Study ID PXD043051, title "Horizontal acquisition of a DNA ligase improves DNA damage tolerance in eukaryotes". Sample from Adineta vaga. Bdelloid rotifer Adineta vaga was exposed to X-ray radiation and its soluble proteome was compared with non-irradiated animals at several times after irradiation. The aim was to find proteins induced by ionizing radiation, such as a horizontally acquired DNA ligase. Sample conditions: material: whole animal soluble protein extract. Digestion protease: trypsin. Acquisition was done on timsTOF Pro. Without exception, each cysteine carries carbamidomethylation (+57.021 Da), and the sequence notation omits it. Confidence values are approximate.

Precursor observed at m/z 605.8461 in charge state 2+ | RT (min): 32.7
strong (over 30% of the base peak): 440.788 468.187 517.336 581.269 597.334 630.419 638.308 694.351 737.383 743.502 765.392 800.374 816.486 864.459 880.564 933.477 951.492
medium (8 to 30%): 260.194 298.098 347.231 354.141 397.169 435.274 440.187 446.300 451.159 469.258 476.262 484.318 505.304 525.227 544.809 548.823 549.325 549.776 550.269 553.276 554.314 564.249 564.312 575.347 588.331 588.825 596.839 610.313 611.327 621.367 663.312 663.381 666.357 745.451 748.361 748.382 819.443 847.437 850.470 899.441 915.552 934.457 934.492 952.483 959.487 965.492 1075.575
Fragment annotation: {"260.194": "y2 +LK", "347.231": "y3 +S", "446.300": "y4 +V", "517.336": "y5 +A", "630.419": "y6 +I", "743.502": "y7 +L", "880.564": "y8 +H", "440.788": "y8^2", "505.304": "y9^2 +E", "548.823": "y10^2 +S", "468.187": "b4", "581.269": "b5 +L", "694.351": "b6 +I", "765.392": "b7 +A", "864.459": "b8 +V", "951.492": "b9 +S", "451.159": "b4-NH3", "564.249": "b5-NH3", "748.361": "b7-NH3", "847.437": "b8-NH3", "933.477": "b9-H2O", "934.457": "b9-NH3", "440.187": "a4", "553.276": "a5", "666.357": "a6", "596.839": "precursor-H2O^2", "597.334": "precursor-NH3^2", "354.141": "internal SEH", "435.274": "internal HLIA", "549.325": "y10^2 isotope"}
ID: NSEHLIAVSLK, high
Error: +4.9 ppm; Intensity explained: 68%; Measured neutral mass: 1209.678 Da; Order not shown by the fragments: L10-K11